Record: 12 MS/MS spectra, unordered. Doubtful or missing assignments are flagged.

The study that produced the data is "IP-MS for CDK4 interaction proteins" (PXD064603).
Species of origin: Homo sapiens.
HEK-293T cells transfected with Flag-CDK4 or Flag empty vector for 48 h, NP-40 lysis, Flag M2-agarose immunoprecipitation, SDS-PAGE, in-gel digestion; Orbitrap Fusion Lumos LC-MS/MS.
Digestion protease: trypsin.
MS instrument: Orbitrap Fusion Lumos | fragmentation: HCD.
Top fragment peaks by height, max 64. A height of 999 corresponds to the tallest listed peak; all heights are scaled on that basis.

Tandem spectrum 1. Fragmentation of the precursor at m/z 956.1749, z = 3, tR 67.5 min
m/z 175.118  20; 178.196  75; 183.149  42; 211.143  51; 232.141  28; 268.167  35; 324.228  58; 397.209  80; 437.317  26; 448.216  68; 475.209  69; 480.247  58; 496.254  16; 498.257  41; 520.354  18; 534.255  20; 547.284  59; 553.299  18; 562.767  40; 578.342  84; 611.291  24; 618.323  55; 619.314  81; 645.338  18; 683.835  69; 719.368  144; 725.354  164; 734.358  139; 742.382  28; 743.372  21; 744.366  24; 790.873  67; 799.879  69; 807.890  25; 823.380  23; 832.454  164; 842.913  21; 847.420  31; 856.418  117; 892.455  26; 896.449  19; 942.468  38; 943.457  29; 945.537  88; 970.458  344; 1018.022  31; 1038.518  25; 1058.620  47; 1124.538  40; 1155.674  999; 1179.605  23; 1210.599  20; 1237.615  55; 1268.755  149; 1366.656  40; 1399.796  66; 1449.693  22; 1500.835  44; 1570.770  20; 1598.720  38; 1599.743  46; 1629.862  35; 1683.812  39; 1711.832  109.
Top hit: C[Carbamidomethyl]GSR[Methyl]PPPGFPGLETMLPLLLTAVSEGR (0.85); else something unlisted (0.15)
Modified residues: carbamidomethylation on C1 and methylation on R4; Elemental formula: C127H208N34O37S2; Bonds covered: 19 of 26; Precursor neutral mass: 2865.503 Da
Ion assignments: 175.118 [y(1)], 183.149 [int LP-CO], 211.143 [int LP], 232.141 [y(2)], 268.167 [int PGL], 324.228 [int LPL], 397.209 [int PGLE], 448.216 [y(4)], 475.209 [b(4)], 496.254 [int PPPGF], 498.257 [int PGLET], 534.255 [b(10)(2+)], 547.284 [y(5)], 562.767 [b(11)(2+)], 578.342 [y(11)(2+)], 618.323 [y(6)], 619.314 [b(12)(2+)], 683.835 [b(13)(2+)], 719.368 [y(7)], 725.354 [b(14)-H2O(2+)], 734.358 [b(14)(2+)], 790.873 [b(15)-H2O(2+)], 799.879 [b(15)(2+)], 823.380 [b(8)], 832.454 [y(8)], 847.420 [b(16)-H2O(2+)], 856.418 [b(16)(2+)], 942.468 [a(9)], 945.537 [y(9)], 970.458 [b(9)], 1018.022 [b(19)(2+)], 1058.620 [y(10)], 1124.538 [b(11)], 1155.674 [y(11)], 1237.615 [b(12)], 1268.755 [y(12)], 1366.656 [b(13)], 1399.796 [y(13)], 1449.693 [b(14)-H2O], 1500.835 [y(14)], 1711.832 [b(16)]

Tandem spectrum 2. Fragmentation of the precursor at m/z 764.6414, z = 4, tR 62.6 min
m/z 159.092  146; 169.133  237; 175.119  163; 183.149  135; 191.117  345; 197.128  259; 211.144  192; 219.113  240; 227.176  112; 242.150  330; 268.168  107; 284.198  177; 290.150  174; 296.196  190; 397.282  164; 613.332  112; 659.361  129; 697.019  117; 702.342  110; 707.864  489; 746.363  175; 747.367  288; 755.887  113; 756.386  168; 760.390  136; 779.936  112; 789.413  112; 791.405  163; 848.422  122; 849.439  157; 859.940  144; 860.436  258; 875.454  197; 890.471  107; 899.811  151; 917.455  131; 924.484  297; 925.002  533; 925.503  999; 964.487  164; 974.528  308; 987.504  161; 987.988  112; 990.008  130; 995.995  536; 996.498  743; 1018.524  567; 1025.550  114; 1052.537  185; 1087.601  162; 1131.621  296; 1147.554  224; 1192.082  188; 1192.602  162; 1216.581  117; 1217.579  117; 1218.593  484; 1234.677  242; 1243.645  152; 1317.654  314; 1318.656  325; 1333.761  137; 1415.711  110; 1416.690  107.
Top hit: AFAASLLDYIGSQAQYLHTFM[Oxidation]AITHAAK (0.35); else something unlisted (0.65)
Precursor neutral mass: 3054.536 Da
Ion assignments: 191.117 [a(2)], 219.113 [b(2)], 290.150 [b(3)], 756.386 [y(20)(3+)], 760.390 [y(13)(2+)], 789.413 [b(8)], 859.940 [y(15)(2+)], 860.436 [y(15)(2+) M+1], 987.504 [y(9)-H2O], 995.995 [y(18)(2+)], 996.498 [y(18)(2+) M+1], 1052.537 [y(19)(2+)], 1243.645 [y(11)]

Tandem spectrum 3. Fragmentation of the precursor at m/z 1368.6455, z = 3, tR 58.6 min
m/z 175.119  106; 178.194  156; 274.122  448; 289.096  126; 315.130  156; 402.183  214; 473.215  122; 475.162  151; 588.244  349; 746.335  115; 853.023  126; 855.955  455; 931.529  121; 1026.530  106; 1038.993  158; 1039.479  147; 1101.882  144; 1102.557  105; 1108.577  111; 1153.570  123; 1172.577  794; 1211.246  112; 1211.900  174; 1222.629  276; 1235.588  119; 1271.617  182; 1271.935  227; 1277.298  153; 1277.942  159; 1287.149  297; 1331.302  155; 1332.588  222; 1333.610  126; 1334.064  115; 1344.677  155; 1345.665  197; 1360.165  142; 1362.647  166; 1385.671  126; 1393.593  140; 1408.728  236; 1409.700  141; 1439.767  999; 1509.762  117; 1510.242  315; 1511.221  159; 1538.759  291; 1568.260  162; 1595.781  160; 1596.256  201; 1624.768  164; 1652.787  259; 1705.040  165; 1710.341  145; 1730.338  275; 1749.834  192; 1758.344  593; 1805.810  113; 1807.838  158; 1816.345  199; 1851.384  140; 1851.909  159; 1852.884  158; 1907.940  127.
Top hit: LC[Carbamidomethyl]QADPDLDSDK[Carboxymethyl]DETGAYLIDRDPTYFGPVLNYLR (0.30); else something unlisted (0.70)
Precursor neutral mass: 4102.915 Da
Ion assignments: 175.119 [y(1)], 274.122 [b(2)], 289.096 [int C[Carbamidomethyl]Q], 315.130 [int QAD], 402.183 [b(3)], 473.215 [b(4)], 475.162 [int C[Carbamidomethyl]QAD], 588.244 [b(5)], 855.955 [y(14)(2+)], 931.529 [y(8)], 1026.530 [y(17)(2+)], 1222.629 [y(21)(2+)], 1287.149 [y(22)(2+)], 1344.677 [y(23)(2+)], 1362.647 [precursor-H2O(3+)], 1439.767 [y(12)], 1538.759 [y(26)(2+)], 1596.256 [y(27)(2+)], 1652.787 [y(28)(2+)], 1710.341 [y(29)(2+)], 1749.834 [y(30)-H2O(2+)], 1807.838 [y(31)-NH3(2+)], 1816.345 [y(31)(2+)], 1851.909 [y(32)(2+)]

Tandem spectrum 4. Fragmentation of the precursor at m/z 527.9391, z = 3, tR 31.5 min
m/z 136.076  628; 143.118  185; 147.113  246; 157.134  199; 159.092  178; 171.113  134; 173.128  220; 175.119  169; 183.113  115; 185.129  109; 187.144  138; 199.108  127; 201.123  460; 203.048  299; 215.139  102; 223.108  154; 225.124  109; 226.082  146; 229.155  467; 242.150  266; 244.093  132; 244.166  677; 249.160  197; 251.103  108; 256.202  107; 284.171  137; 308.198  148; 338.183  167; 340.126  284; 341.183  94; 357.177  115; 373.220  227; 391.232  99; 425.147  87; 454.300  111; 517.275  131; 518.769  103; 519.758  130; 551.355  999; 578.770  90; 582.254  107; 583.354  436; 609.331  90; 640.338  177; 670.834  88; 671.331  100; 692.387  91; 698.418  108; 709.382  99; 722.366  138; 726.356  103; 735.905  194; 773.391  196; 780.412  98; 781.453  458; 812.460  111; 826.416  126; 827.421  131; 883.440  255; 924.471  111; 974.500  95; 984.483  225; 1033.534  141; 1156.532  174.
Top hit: LQALD[Carbamidomethyl]TGWNELHK (0.90)
Modified residues: carbamidomethylation on D5; Elemental formula: C70H108N20O22; Bonds covered: 8 of 12; Precursor neutral mass: 1580.795 Da
Ion assignments: 147.113 [y(1)], 159.092 [Imm-W], 225.124 [b(2)-NH3], 242.150 [b(2)], 284.171 [y(2)], 578.770 [y(9)(2+)], 640.338 [y(5)], 670.834 [y(11)(2+)], 671.331 [y(11)(2+) M+1], 826.416 [y(6)], 827.421 [y(6) M+1], 883.440 [y(7)], 984.483 [y(8)], 1156.532 [y(9)]

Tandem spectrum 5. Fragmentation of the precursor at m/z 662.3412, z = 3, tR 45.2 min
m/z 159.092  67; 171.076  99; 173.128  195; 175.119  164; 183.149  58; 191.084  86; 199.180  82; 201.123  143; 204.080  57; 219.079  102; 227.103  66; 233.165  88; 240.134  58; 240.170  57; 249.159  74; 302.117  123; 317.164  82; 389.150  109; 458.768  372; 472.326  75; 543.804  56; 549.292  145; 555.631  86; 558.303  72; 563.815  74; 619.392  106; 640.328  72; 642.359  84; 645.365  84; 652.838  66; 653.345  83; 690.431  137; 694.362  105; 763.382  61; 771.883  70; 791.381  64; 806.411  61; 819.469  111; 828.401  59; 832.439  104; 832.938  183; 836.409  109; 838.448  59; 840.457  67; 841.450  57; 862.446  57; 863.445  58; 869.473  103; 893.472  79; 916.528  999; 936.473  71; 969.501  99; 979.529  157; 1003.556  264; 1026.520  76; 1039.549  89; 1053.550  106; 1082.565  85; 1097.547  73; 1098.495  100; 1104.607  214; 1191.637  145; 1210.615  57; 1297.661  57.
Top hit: ISIEMNGTLE[Carbamidomethyl]DQLSHLK (0.30); else ISIEM[Carbamidomethyl]NGTLEDQLSHLK (0.05); else something unlisted (0.65)
Precursor neutral mass: 1984.002 Da
Ion assignments for the first candidate: 173.128 [a(2)], 201.123 [b(2)], 771.883 [y(13)(2+)], 836.409 [y(14)(2+)], 840.457 [y(7)], 1026.520 [y(8)]

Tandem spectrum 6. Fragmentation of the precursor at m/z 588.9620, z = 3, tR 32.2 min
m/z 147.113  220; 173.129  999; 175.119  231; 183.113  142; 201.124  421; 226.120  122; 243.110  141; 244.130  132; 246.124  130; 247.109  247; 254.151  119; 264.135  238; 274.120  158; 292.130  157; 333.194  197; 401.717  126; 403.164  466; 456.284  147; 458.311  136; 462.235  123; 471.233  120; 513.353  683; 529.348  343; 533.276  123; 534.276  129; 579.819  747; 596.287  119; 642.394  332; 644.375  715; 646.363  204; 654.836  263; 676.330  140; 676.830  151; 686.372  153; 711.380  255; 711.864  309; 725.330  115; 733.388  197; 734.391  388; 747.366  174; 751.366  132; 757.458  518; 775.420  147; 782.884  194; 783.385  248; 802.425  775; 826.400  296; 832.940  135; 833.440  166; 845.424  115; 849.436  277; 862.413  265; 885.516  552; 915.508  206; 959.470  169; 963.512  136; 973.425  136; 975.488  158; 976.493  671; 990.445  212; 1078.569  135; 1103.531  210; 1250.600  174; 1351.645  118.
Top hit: ISAAATFIQHEC[Propionamide]FQK (0.70); else something unlisted (0.30)
Precursor neutral mass: 1763.864 Da
Ion assignments: 147.113 [y(1)], 173.129 [a(2)], 183.113 [b(2)-H2O], 201.124 [b(2)], 226.120 [int AAT-H2O], 244.130 [int AAT], 254.151 [b(3)-H2O], 596.287 [y(4)], 676.330 [y(10)(2+)], 676.830 [y(10)(2+) M+1], 725.330 [y(5)], 747.366 [y(12)(2+)], 782.884 [y(13)(2+)], 783.385 [y(13)(2+) M+1], 826.400 [y(14)(2+)], 973.425 [y(7)-NH3], 990.445 [y(7)], 1103.531 [y(8)], 1250.600 [y(9)], 1351.645 [y(10)]

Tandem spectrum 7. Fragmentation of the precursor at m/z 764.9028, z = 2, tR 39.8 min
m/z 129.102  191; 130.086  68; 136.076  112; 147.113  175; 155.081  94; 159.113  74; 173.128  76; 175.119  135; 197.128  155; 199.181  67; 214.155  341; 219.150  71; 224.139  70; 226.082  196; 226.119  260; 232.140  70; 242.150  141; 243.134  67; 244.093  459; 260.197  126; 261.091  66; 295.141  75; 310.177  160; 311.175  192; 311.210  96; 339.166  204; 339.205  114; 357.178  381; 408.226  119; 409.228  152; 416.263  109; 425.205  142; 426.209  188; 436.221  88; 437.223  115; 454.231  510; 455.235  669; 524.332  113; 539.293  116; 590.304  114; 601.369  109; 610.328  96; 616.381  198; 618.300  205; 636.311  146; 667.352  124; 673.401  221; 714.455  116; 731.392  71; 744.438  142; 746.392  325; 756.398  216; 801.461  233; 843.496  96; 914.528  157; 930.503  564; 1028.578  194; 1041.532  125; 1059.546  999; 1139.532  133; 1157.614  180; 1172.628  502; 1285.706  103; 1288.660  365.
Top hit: none found
Precursor neutral mass: 1527.791 Da

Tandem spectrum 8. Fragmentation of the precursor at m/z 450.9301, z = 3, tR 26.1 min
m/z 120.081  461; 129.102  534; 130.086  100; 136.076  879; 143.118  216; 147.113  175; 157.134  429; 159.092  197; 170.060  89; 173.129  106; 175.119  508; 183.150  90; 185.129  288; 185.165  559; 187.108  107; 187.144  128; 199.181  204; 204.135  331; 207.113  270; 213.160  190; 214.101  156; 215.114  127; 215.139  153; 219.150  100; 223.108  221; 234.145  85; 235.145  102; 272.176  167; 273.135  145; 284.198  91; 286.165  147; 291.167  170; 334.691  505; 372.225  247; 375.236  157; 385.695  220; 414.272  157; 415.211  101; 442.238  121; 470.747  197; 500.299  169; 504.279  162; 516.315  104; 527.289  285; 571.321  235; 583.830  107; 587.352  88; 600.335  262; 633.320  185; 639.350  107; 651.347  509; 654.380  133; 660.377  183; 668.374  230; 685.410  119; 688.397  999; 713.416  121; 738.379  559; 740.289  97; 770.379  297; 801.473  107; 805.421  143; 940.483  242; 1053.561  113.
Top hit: LAILGIHNE[Carbamidomethyl]VSK (0.65); else something unlisted (0.35)
Precursor neutral mass: 1349.768 Da
Ion assignments: 129.102 [y(1)-H2O], 130.086 [y(1)-NH3], 147.113 [y(1)], 157.134 [a(2)], 185.129 [b(2)], 234.145 [y(2)], 385.695 [y(6)(2+)], 442.238 [y(7)(2+)], 470.747 [y(8)(2+)], 527.289 [y(9)(2+)], 583.830 [y(10)(2+)], 633.320 [y(5)], 770.379 [y(6)], 940.483 [y(8)], 1053.561 [y(9)]

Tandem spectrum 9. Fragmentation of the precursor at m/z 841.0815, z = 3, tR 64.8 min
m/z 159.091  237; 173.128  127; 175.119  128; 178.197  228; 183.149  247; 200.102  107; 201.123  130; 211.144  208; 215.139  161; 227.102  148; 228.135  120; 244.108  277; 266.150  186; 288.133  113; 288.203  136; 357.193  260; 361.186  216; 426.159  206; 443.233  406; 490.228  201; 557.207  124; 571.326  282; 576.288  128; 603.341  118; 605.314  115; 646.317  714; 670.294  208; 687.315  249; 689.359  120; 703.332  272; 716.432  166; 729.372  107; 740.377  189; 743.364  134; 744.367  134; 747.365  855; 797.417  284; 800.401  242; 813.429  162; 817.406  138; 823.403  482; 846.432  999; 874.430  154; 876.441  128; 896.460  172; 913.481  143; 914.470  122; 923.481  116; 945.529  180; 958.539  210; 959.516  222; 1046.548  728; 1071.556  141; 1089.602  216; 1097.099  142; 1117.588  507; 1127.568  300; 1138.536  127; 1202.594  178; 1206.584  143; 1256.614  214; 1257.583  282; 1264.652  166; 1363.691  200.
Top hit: QAAD[Carbamidomethyl]MILLDDNFASIVTGVEEGR (0.55); else QAADM[Carbamidomethyl]ILLDDNFASIVTGVEEGR (0.15); else something unlisted (0.30)
Precursor neutral mass: 2520.223 Da
Ion assignments for the first candidate: 173.128 [int SI-CO], 175.119 [y(1)], 200.102 [b(2)], 201.123 [int SI], 361.186 [y(3)], 426.159 [b(4)-NH3], 490.228 [y(4)], 557.207 [b(5)-NH3], 646.317 [y(6)], 670.294 [b(6)-NH3], 687.315 [b(6)], 747.365 [y(7)], 800.401 [b(7)], 846.432 [y(8)], 896.460 [b(8)-NH3], 913.481 [b(8)], 959.516 [y(9)], 1046.548 [y(10)], 1117.588 [y(11)], 1257.583 [b(11)], 1264.652 [y(12)]

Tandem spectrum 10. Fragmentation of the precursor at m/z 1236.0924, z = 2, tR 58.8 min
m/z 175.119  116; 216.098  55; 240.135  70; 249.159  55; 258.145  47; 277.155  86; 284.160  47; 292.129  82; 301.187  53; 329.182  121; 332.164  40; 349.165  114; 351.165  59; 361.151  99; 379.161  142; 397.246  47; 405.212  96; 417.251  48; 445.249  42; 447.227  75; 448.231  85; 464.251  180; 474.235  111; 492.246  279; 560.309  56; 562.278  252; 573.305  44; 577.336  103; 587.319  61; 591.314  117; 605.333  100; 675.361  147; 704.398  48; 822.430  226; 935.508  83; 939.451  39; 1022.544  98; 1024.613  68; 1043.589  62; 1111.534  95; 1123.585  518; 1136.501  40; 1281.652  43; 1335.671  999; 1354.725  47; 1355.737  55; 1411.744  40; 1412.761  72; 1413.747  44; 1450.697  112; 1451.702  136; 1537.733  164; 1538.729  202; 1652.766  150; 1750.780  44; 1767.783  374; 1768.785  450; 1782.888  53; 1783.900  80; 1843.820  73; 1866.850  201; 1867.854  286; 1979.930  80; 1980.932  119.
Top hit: LSGAYLVDDSDPDTSLFINVC[Propionamide]R (0.90)
Modified residues: propionamide on C21; Elemental formula: C107H167N27O38S; Bonds covered: 18 of 21; Precursor neutral mass: 2470.170 Da
Ion assignments: 175.119 [y(1)], 216.098 [int SGA], 240.135 [b(3)-H2O], 249.159 [int YL-CO], 258.145 [b(3)], 277.155 [int YL], 292.129 [int GAY], 301.187 [a(4)], 329.182 [b(4)], 349.165 [y(2)], 379.161 [int SGAY], 405.212 [int GAYL], 448.231 [y(3)], 464.251 [a(5)], 474.235 [b(5)-H2O], 492.246 [b(5)], 562.278 [y(4)], 577.336 [a(6)], 587.319 [b(6)-H2O], 605.333 [b(6)], 675.361 [y(5)], 704.398 [b(7)], 822.430 [y(6)], 935.508 [y(7)], 1022.544 [y(8)], 1123.585 [y(9)], 1136.501 [b(11)], 1335.671 [y(11)], 1450.697 [y(12)], 1451.702 [y(12) M+1], 1537.733 [y(13)], 1538.729 [y(13) M+1], 1652.766 [y(14)], 1767.783 [y(15)], 1768.785 [y(15) M+1], 1866.850 [y(16)], 1867.854 [y(16) M+1], 1979.930 [y(17)], 1980.932 [y(17) M+1]

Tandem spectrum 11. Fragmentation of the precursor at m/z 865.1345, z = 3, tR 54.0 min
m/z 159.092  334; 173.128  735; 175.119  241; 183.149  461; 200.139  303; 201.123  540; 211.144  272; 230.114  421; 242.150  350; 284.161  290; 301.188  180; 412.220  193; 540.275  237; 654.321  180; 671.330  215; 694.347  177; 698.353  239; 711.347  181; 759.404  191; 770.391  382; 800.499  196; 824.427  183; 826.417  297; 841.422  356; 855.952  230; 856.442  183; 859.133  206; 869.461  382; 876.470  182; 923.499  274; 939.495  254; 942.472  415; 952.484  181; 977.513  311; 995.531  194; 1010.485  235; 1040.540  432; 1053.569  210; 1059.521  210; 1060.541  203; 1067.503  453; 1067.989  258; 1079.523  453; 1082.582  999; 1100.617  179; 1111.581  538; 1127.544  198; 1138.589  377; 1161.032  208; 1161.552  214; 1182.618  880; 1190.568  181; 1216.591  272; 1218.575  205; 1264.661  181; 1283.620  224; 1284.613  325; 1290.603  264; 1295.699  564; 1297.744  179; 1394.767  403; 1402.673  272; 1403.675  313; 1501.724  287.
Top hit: SLTQPITTEEVVIAATLQASAH[Carbamidomethyl]QK (0.70); else something unlisted (0.30)
Precursor neutral mass: 2592.382 Da
Ion assignments: 173.128 [a(2)], 201.123 [b(2)], 230.114 [int ASA], 284.161 [b(3)-H2O], 412.220 [b(4)-H2O], 698.353 [y(6)], 826.417 [y(7)], 859.133 [precursor-H2O(3+)], 876.470 [y(16)(2+)], 939.495 [y(8)], 977.513 [y(18)(2+)], 1040.540 [y(9)], 1082.582 [y(20)(2+)], 1111.581 [y(10)], 1182.618 [y(11)], 1295.699 [y(12)], 1394.767 [y(13)]

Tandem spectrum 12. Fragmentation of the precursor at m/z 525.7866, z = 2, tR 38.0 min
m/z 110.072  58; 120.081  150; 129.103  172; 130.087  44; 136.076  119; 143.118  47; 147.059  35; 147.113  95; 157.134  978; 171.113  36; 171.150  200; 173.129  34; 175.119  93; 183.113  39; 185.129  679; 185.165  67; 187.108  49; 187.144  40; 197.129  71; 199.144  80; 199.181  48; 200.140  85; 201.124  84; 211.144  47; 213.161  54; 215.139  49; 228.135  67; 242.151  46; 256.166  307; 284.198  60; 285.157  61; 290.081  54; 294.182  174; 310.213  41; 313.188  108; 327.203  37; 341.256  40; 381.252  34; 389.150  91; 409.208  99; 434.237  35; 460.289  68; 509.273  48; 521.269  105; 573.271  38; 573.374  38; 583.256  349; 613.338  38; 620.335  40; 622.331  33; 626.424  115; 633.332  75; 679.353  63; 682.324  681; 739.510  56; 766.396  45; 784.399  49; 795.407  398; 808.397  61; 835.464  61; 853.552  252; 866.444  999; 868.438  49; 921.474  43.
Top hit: ALAIVC[Propionamide]DFK (0.90)
Modified residues: propionamide on C6; Elemental formula: C48H79N11O13S; Bonds covered: 7 of 8; Precursor neutral mass: 1049.559 Da
Ion assignments: 120.081 [Imm-F], 129.103 [y(1)-H2O], 130.087 [y(1)-NH3], 147.113 [y(1)], 157.134 [a(2)], 185.129 [b(2)], 185.165 [int IV-CO], 213.161 [int IV], 256.166 [b(3)], 284.198 [int AIV], 290.081 [int C[Propionamide]D], 294.182 [y(2)], 389.150 [int VC[Propionamide]D], 409.208 [y(3)], 583.256 [y(4)], 682.324 [y(5)], 795.407 [y(6)], 866.444 [y(7)]